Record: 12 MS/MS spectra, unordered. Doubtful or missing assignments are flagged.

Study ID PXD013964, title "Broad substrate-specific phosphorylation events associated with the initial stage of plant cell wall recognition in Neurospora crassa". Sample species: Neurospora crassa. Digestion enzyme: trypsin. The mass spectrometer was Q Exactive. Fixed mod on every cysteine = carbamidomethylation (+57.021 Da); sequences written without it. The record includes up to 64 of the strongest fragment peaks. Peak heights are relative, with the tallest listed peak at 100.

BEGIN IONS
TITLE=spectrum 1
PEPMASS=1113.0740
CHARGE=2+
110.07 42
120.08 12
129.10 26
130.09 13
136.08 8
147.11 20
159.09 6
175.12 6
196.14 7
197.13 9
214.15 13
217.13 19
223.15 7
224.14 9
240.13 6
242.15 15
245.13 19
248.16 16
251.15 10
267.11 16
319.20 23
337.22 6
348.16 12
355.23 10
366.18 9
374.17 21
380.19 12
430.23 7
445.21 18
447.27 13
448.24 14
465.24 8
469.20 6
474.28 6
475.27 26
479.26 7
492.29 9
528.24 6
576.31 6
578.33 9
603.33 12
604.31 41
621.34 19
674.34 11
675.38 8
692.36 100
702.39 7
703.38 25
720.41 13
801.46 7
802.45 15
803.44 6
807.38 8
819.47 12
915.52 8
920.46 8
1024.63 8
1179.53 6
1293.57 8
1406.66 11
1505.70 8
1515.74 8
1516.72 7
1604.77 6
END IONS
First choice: QLLHEVVIEEDLDPFEATK
Reliability: 99%
Bond coverage: 14 of 18
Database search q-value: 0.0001
Organism: Neurospora crassa
Ions assigned:
110.07	imm H
120.08	imm F
129.10	y1-H2O
130.09	y1-NH3
147.11	y1
214.15	a2
217.13	int PF-CO
223.15	int LH-CO
224.14	b2-H2O
242.15	b2
245.13	int PF
248.16	y2
251.15	int LH
267.11	int HE
319.20	y3
337.22	b3-H2O
348.16	int HEV-H2O
355.23	b3
366.18	int HEV
374.17	int PFE
380.19	int LHE
430.23	y4-H2O
445.21	int PFEA
448.24	y4
465.24	int HEVV
474.28	b4-H2O
475.27	b4-NH3
479.26	int LHEV
492.29	b4
603.33	b5-H2O
604.31	b5-NH3
621.34	b5
674.34	y6-H2O
692.36	y6
702.39	b6-H2O
703.38	b6-NH3
720.41	b6
801.46	b7-H2O
802.45	b7-NH3
807.38	y7
819.47	b7
915.52	b8-NH3
920.46	y8
1293.57	y11
1406.66	y12

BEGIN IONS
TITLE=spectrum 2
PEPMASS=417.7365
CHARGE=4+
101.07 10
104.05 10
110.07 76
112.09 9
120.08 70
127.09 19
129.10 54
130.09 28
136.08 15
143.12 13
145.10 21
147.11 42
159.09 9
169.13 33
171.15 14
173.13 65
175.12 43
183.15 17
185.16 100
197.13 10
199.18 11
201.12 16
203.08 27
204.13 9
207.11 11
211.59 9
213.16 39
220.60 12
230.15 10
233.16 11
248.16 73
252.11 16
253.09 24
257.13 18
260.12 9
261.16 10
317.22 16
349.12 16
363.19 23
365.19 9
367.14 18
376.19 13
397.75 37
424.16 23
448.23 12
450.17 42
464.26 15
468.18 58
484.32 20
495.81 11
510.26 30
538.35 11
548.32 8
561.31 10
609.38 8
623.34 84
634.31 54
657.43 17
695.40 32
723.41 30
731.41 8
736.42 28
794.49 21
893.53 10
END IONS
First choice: HDNTPLPVHNLIGLK
Reliability: 99%
Bond coverage: 8 of 14
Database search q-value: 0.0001
Organism: Neurospora crassa
Ions assigned:
110.07	imm H
129.10	y1-H2O
130.09	y1-NH3
147.11	y1
253.09	b2
317.22	y3
349.12	b3-H2O
365.19	int HNL
367.14	b3
397.75	y7++
448.23	int PVHN
450.17	b4-H2O
464.26	int VHNL
468.18	b4
495.81	y9++
561.31	int PVHNL
657.43	y6
794.49	y7

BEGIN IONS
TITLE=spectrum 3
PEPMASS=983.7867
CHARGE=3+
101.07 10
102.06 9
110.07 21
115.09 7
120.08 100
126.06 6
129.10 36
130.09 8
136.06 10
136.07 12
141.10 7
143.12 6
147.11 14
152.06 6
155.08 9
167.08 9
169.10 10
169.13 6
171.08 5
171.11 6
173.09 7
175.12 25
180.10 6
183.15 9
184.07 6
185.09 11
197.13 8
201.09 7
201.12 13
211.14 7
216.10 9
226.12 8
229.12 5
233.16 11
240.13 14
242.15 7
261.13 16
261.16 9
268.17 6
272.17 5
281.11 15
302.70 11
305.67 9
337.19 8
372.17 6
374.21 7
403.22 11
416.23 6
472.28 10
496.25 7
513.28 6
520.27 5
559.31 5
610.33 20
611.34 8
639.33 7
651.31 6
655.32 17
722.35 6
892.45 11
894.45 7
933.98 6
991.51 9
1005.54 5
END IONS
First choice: LFTSGSFSSSQSQSQS(ph)AFIGLAMSQASK
Reliability: 15%
Also possible: LFTS(ph)GSFSSSQSQSQSAFIGLAMSQASK (15%); LFTSGS(ph)FSSSQSQSQSAFIGLAMSQASK (10%); LFT(ph)SGSFSSSQSQSQSAFIGLAMSQASK (10%)
Ions assigned, assuming the first:
101.07	imm Q
120.08	imm F
129.10	y1-H2O
130.09	y1-NH3
147.11	y1
233.16	a2
242.15	int GLA
261.16	b2
520.27	y5
651.31	y6
722.35	y7
892.45	y9
1005.54	y10

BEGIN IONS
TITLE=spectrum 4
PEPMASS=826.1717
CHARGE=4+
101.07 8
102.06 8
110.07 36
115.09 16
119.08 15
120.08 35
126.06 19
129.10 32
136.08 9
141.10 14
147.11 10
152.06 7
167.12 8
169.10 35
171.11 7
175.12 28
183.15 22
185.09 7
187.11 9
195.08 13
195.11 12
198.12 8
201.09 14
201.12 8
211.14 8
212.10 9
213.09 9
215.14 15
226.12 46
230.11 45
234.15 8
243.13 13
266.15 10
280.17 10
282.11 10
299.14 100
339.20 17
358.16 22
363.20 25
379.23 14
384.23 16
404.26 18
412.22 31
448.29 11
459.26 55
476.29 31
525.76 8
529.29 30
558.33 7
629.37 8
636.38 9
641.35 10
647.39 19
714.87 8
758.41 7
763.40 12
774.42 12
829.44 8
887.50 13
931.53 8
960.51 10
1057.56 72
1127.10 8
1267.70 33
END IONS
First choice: TQS(ph)LPPPALPQLVAEQHM(ox)PIPPTDKDTKR
Reliability: 90%
Bond coverage: 7 of 28
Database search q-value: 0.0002
Organism: Neurospora crassa
Ions assigned:
101.07	imm Q
102.06	imm E
110.07	imm H
141.10	int PA-CO
167.12	int PP-CO
169.10	int PA
171.11	int VA
175.12	y1
183.15	int LP-CO
195.11	int PP
198.12	int PQ-CO
201.09	int AE
211.14	int LP
212.10	b2-H2O
213.09	b2-NH3
226.12	int PQ
230.11	b2
266.15	int PPA
299.14	b3-H3PO4
339.20	int LPQ
363.20	int PPPA
379.23	int PPAL
404.26	y3
412.22	b4-H3PO4
476.29	int PPPAL
529.29	y9++
629.37	y5-H2O
647.39	y5
774.42	b8-H3PO4
887.50	b9-H3PO4
960.51	y8
1057.56	y9
1267.70	y11

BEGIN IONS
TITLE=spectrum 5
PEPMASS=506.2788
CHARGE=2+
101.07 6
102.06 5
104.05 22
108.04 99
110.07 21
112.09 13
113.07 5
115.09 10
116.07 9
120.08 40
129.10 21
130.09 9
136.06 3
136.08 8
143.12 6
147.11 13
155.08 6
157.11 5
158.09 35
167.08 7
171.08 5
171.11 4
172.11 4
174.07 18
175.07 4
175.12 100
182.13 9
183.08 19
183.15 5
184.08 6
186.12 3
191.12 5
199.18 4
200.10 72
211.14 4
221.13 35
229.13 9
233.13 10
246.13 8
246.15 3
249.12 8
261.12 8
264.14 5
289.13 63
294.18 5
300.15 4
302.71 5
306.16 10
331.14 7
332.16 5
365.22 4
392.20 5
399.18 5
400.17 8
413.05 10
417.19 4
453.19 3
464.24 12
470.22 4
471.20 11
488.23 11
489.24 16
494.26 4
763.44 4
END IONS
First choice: TFAVVEAFK
Reliability: 90%
Bond coverage: 5 of 8
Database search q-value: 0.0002
Organism: Neurospora crassa
Ions assigned:
102.06	imm E
120.08	imm F
129.10	y1-H2O
130.09	y1-NH3
147.11	y1
221.13	a2
249.12	b2
294.18	y2
365.22	y3
494.26	y4
763.44	y7

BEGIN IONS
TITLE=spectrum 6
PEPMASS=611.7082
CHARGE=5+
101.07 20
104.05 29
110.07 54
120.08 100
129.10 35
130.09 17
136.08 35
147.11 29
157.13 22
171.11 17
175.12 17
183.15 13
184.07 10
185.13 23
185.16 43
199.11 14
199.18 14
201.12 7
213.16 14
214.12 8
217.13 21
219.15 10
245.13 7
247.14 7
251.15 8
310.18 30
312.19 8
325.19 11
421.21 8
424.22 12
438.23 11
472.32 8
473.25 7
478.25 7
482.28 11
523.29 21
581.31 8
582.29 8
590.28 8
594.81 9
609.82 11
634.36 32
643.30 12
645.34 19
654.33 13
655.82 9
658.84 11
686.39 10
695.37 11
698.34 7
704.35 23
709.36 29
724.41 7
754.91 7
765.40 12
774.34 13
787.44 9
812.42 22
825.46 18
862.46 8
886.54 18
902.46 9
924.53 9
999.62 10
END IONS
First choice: TPLYDLHLAHGAQMVPFGGFHMPVQYK
Reliability: 99%
Bond coverage: 16 of 26
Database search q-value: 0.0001
Organism: Neurospora crassa
Ions assigned:
101.07	imm Q
104.05	imm M
110.07	imm H
120.08	imm F
129.10	y1-H2O
130.09	y1-NH3
136.08	imm Y
147.11	y1
157.13	int LA-CO
171.11	a2
185.13	int LA
199.11	b2
217.13	int PF-CO
245.13	int PF
251.15	int LH
310.18	y2
312.19	b3
325.19	int PVQ
421.21	y3-NH3
438.23	y3
473.25	b13+++
581.31	b10++
582.29	y10++
590.28	b5
609.82	b11++
634.36	y5
643.30	int PFGGFH
645.34	b12++
655.82	y11++
704.35	y12++
709.36	b13++
765.40	y6
902.46	y7

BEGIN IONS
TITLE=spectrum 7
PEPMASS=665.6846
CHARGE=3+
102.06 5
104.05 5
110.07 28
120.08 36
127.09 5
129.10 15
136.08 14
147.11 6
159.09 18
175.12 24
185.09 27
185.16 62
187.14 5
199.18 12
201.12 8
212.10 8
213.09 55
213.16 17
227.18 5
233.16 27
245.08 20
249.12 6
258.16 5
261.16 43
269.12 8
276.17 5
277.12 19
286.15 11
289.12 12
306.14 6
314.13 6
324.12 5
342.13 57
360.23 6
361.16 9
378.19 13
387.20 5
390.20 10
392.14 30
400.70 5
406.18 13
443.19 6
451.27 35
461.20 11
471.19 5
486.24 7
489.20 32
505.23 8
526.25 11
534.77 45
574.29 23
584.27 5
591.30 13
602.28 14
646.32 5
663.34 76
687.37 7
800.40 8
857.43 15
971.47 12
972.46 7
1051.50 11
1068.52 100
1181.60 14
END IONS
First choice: IVPDEFLLPNGHPDYLR
Reliability: 99%
Bond coverage: 9 of 16
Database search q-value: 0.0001
Organism: Neurospora crassa
Ions assigned:
102.06	imm E
110.07	imm H
120.08	imm F
136.08	imm Y
175.12	y1
185.09	int PD-CO
185.16	a2
199.18	int LL-CO
212.10	int PN
213.09	int PD
213.16	b2
227.18	int LL
233.16	int FL-CO
245.08	int DE
249.12	int EF-CO
261.16	int FL
269.12	int PNG
277.12	int EF
324.12	int PDE-H2O
342.13	int PDE
390.20	int EFL
392.14	int DEF
400.70	y6++
406.18	int PNGH
451.27	y3
486.24	y8++
489.20	int PDEF
505.23	int DEFL
526.25	y9-NH3++
534.77	y9++
591.30	y10++
602.28	int PDEFL
646.32	y5-NH3
663.34	y5
800.40	y6
857.43	y7
971.47	y8
1051.50	y9-NH3
1068.52	y9
1181.60	y10

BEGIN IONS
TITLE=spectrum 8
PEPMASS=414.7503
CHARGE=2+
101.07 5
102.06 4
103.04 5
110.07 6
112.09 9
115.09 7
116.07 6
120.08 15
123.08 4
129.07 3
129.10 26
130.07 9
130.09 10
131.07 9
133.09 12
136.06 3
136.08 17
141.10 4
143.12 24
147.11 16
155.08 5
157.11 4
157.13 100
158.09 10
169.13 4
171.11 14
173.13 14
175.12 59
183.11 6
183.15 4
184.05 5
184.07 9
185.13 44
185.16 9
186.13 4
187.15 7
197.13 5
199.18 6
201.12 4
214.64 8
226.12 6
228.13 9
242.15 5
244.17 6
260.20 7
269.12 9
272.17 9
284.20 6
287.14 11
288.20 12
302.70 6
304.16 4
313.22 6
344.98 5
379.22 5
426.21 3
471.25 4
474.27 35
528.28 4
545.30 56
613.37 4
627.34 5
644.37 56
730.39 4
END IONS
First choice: AIVQLER
Reliability: 85%
Bond coverage: 4 of 6
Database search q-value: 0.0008
Organism: Neurospora crassa
Ions assigned:
101.07	imm Q
102.06	imm E
112.09	imm R-NH3
157.11	y1-H2O
157.13	a2
158.09	y1-NH3
175.12	y1
185.13	b2
186.13	b2 iso1
228.13	int VQ
242.15	int QL
284.20	b3
287.14	y2-NH3
304.16	y2
528.28	y4-NH3
545.30	y4
644.37	y5

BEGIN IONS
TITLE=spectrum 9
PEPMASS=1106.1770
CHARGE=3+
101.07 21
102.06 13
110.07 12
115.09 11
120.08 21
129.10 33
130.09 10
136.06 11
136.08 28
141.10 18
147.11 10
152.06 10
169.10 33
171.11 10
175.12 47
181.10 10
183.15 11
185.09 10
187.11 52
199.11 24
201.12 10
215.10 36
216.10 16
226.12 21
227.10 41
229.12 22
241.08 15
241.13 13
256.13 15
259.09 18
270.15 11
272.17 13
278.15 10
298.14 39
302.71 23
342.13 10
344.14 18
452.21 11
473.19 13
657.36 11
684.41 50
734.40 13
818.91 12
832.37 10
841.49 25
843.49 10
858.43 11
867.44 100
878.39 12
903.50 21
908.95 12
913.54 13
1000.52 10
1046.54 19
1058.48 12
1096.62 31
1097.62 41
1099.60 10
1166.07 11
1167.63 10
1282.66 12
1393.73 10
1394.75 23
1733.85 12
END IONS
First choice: DVEETSQVNSLEAT(ph)PPQEHVNQFSQGPLR
Reliability: 80%
Also possible: DVEETSQVNS(ph)LEATPPQEHVNQFSQGPLR (5%)
Organism: Neurospora crassa
Ions assigned, assuming the first:
101.07	imm Q
102.06	imm E
110.07	imm H
120.08	imm F
175.12	y1
187.11	a2
215.10	b2
344.14	b3
452.21	int PPQE
473.19	b4
657.36	y6
818.91	y14++
858.43	y15-H2O++
867.44	y15++
908.95	y16-H3PO4++
1046.54	y9
1166.07	y21-H3PO4++
1282.66	y11
1733.85	y15

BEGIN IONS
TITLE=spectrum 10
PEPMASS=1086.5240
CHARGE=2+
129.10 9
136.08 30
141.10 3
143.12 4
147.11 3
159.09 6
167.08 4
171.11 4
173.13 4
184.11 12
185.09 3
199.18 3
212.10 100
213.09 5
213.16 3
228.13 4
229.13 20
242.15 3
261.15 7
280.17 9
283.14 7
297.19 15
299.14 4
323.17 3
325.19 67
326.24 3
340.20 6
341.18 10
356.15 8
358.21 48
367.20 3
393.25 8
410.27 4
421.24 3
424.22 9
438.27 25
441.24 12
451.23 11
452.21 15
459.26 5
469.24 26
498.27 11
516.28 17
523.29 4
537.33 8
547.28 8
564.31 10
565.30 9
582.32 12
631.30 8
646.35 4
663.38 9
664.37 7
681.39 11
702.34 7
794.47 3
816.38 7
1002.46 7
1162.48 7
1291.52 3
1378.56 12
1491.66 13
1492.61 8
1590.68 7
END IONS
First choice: GSPNILVLSECWNADGTPNK
Reliability: 99%
Bond coverage: 16 of 19
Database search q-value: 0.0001
Organism: Neurospora crassa
Ions assigned:
129.10	y1-H2O
147.11	y1
159.09	imm W
167.08	int SP-H2O
184.11	int PN-CO
185.09	int SP
212.10	int PN
213.16	int LV
228.13	int NI
261.15	y2
299.14	int SPN
325.19	int PNI
326.24	int ILV
340.20	y3-H2O
341.18	y3-NH3
356.15	b4
358.21	y3
438.27	int PNIL
441.24	y4-H2O
451.23	b5-H2O
452.21	b5-NH3
459.26	y4
469.24	b5
498.27	y5-H2O
516.28	y5
564.31	b6-H2O
565.30	b6-NH3
582.32	b6
631.30	y6
663.38	b7-H2O
664.37	b7-NH3
681.39	b7
702.34	y7
794.47	b8
816.38	y8
1002.46	y9
1162.48	y10
1291.52	y11
1378.56	y12
1491.66	y13
1590.68	y14

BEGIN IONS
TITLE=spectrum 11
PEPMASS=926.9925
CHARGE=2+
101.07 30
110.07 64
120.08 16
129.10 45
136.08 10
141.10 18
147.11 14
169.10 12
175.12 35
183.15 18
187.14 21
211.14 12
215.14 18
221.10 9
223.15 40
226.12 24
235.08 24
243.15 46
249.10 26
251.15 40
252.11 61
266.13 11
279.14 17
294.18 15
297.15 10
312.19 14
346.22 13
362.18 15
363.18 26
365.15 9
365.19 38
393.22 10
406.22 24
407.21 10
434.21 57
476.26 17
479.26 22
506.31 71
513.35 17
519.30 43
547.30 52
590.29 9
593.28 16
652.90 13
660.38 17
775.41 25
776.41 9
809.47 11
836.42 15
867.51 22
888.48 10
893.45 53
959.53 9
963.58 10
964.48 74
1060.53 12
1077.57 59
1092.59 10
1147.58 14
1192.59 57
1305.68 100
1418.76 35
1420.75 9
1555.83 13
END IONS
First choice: APQHILDIAGGTGDIAFR at M+1
Reliability: 90%
Bond coverage: 12 of 17
Ions assigned:
101.07	imm Q
110.07	imm H
120.08	imm F
141.10	a2
169.10	b2
175.12	y1
223.15	int HI-CO
226.12	int PQ
251.15	int HI
266.13	int QH
279.14	b3-H2O
297.15	b3
363.18	int PQH
393.22	y3
406.22	a4
434.21	b4
476.26	int PQHI
479.26	int HILD
506.31	y4
519.30	a5
547.30	b5
660.38	b6
775.41	b7
836.42	y8
893.45	y9
959.53	b9
964.48	y10
1060.53	y11-NH3
1077.57	y11
1192.59	y12
1305.68	y13
1418.76	y14
1555.83	y15

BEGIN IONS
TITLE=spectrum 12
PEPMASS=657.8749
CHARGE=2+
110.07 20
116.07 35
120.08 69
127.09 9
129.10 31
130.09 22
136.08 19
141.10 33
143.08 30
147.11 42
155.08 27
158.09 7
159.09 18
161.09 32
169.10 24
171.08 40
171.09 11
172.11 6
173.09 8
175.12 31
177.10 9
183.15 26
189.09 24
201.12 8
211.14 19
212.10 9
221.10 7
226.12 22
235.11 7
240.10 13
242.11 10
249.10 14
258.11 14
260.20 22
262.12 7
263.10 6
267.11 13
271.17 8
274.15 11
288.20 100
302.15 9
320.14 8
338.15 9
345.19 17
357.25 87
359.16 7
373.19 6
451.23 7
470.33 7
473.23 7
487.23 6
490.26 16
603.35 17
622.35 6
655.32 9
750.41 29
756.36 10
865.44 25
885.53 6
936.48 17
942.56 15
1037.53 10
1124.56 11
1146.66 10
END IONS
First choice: APGFGGASVTIPLK
Reliability: 99%
Bond coverage: 10 of 13
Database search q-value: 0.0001
Organism: Neurospora crassa
Ions assigned:
120.08	imm F
129.10	y1-H2O
130.09	y1-NH3
141.10	a2
147.11	y1
169.10	b2
226.12	b3
260.20	y2
262.12	int GFG
302.15	int PGF
345.19	a4
357.25	y3
373.19	b4
470.33	y4
487.23	b6
622.35	y13++
885.53	y9
942.56	y10
1037.53	b12-H2O
1146.66	y12